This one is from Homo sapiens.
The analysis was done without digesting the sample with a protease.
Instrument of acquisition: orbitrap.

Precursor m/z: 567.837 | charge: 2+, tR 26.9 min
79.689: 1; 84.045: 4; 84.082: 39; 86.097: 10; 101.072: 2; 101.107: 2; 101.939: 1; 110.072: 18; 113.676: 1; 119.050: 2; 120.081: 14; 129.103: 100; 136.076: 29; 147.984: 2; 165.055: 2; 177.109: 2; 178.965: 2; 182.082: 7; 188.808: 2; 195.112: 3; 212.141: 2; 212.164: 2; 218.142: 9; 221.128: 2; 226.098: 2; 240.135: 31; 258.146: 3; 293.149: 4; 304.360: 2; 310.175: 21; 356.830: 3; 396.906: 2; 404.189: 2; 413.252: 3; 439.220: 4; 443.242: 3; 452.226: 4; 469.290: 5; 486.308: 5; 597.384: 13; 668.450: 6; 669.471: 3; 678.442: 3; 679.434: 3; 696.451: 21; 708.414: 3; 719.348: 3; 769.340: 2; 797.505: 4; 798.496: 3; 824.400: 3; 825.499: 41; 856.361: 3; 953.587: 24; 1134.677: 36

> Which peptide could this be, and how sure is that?
RLQAKVEKY, probability 0.99

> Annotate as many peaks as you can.
immonium E-H2O = 84.045; immonium K-NH3 = 84.082; immonium L/I = 86.097; immonium Q = 101.072; immonium K = 101.107; immonium Y = 136.076; y1 = 182.082; y2-NH3 = 293.149; y2 = 310.175; b7++ = 413.252; y3 = 439.220; b4 = 469.290; b5 = 597.384; b6-H2O = 678.442; b6-NH3 = 679.434; b6 = 696.451; a7 = 797.505; b7 = 825.499; b8 = 953.587

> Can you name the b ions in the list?
b4, b5, b6, b7 and b8.

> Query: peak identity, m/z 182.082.
m/z 182.082 represents y1, namely the last residue (Y), charge 1+.

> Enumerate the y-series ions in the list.
y1, y2 and y3.